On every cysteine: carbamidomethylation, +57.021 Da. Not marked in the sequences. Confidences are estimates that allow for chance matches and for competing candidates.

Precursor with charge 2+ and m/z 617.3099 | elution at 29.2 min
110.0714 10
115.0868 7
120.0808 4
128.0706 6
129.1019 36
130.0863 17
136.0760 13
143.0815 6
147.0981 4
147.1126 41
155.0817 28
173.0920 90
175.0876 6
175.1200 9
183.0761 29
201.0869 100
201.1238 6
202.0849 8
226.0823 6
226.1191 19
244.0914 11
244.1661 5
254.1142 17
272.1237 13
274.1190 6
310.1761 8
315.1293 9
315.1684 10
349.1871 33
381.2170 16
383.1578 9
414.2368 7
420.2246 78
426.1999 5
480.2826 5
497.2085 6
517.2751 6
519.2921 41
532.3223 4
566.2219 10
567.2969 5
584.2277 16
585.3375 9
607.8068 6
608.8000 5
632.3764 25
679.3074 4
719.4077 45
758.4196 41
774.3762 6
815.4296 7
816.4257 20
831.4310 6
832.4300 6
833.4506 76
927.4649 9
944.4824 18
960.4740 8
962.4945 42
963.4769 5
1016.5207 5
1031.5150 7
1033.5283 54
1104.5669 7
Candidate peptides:
#1 EAAERAM(ox)RQR (confident)
PTMs: oxidation on M7
Calculated mass: 1232.6044 Da
Bond coverage: 5 of 9
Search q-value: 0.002
Species: Homo sapiens
Neutral mass: 1232.605 Da
Order taken from the database: R5-Q9
Peak assignments:
* 201.09 = b2+
* 173.09 = a2+
* 833.45 = y6+
* 1033.53 = y8+
* 962.49 = y7+
* 183.08 = b2-H2O+
* 816.43 = y6-NH3+
* 944.48 = y7-H2O+
* 254.11 = b3-H2O+
* 272.12 = b3+
* 175.12 = y1+
* 383.16 = b4-H2O+
* 1104.57 = y9+
* 115.09 = int(AA-CO)
* 143.08 = int(AA)
* 608.80 = parent-NH3++

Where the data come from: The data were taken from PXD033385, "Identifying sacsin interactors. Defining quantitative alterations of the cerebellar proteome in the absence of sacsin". The study covers Homo sapiens and Mus musculus. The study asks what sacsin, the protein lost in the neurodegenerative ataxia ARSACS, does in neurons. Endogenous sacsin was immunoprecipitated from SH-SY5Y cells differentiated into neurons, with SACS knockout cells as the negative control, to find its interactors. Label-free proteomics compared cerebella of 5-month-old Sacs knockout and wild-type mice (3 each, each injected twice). Conditions of this sample: strain: C57BL/6; material: cerebellum; genotype: Sacs knockout; extract: whole tissue lysate (8 M urea); method: Orbitrap Exploris 480. Enzymatic digestion was performed using trypsin. MS2 fragmentation method: HCD.